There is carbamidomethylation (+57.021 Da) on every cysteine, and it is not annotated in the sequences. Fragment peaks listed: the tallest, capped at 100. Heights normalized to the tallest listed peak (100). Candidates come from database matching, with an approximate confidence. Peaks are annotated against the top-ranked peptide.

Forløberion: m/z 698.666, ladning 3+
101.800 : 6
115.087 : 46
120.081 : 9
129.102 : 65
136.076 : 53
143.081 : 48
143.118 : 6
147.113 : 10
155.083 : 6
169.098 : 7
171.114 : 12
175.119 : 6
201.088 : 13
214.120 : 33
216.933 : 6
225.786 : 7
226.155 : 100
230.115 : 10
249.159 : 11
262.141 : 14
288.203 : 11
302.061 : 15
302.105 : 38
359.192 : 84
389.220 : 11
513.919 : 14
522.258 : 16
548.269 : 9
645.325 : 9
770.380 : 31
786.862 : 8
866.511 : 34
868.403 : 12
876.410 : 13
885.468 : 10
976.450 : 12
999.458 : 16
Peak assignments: {"226.155": "int PK", "359.192": "y3", "136.076": "Y immonium", "143.081": "b2", "115.087": "a2", "214.120": "b3", "522.258": "y4", "999.458": "b9", "262.141": "y2", "876.410": "y14++", "201.088": "int AE", "976.450": "y16++", "868.403": "b15++", "389.220": "int YPK", "120.081": "F immonium", "548.269": "y9++", "786.862": "b14++"}
Best candidate: AAAEFEKDHPTEVFYPKD, 90%
Elemental formula: C96H136N22O31
Theoretical neutral mass: 2092.9742 Da
Explained intensity: 61%
Bonds covered: 7 of 17
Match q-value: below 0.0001
Organism: Liquorilactobacillus hordei
Neutral mass: 2092.976 Da
Residues whose order the peaks leave open: F5-H9, P10-F14, K17-D18

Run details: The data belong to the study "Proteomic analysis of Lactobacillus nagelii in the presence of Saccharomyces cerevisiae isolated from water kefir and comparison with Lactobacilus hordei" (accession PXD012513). Recorded for this sample: organism: Liquorilactobacillus hordei; strain: TMW 1.1822; material: whole culture cells; treatment: none (single culture); time: 10 hour; medium: water kefir medium. enzyme=trypsin. Fragmentation: HCD; instrument: Q Exactive HF.